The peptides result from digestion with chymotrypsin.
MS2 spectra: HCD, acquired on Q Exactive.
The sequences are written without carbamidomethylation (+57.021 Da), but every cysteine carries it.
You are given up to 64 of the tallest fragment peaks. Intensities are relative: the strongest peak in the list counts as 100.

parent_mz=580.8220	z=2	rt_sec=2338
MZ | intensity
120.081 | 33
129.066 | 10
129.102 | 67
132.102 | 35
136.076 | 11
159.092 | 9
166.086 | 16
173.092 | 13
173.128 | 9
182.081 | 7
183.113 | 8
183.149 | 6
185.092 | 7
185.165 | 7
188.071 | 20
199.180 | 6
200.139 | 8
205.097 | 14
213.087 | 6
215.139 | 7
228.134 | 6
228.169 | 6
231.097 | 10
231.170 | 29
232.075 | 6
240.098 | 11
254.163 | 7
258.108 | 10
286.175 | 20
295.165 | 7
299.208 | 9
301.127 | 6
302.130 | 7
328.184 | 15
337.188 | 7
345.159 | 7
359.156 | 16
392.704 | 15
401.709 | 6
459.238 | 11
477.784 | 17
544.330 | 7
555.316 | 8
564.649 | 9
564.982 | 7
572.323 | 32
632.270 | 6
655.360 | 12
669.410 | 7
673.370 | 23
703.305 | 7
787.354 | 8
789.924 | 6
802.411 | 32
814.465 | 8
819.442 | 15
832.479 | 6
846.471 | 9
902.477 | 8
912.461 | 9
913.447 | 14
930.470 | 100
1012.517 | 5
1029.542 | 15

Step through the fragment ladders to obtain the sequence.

The precursor at m/z 580.8220 with charge 2+ has a neutral mass of 1159.629 Da.

b-ion ladder, read starting at the N-terminus, from a single proton (1.007):
b2 228.169: +227.162 = tentatively K + V, order unknown
b3 299.208: +71.039 = A
b4 459.238: +160.030 = C(+57.02)
b5 572.323: +113.085 = L/I
b6 673.370: +101.047 = T
b7 802.411: +129.041 = E
b8 930.470: +128.059 = Q
b9 1029.542: +99.072 = V
Step from the final b ion to the whole peptide (MH+ - H2O): 113.08 = L/I

What the steps support is [227.162 Da]ACLTEQVL; they leave the rest open. L stands for leucine or isoleucine, which have the same mass.

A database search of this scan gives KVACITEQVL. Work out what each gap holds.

227.162 Da is KV, whose residues add up to 227.163.
Peptide mass: 1159.627 Da (calculated).

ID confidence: 99%
Interpreted peaks: 132.102 y_1, 200.139 int(QV-CO), 213.087 int(TE-H2O), 215.139 int(IT), 228.134 int(QV), 228.169 b_2, 231.097 int(TE), 231.170 y_2, 232.075 int(AC), 240.098 int(EQ-H2O), 258.108 int(EQ), 299.208 b_3, 328.184 b_6-H2O²⁺, 337.188 b_6²⁺, 345.159 int(ACI), 359.156 int(TEQ), 392.704 b_7-H2O²⁺, 401.709 b_7²⁺, 459.238 b_4, 544.330 a_5, 572.323 b_5, 655.360 b_6-H2O, 673.370 b_6, 802.411 b_7, 902.477 a_8, 912.461 b_8-H2O, 913.447 b_8-NH3, 930.470 b_8, 1012.517 b_9-NH3, 1029.542 b_9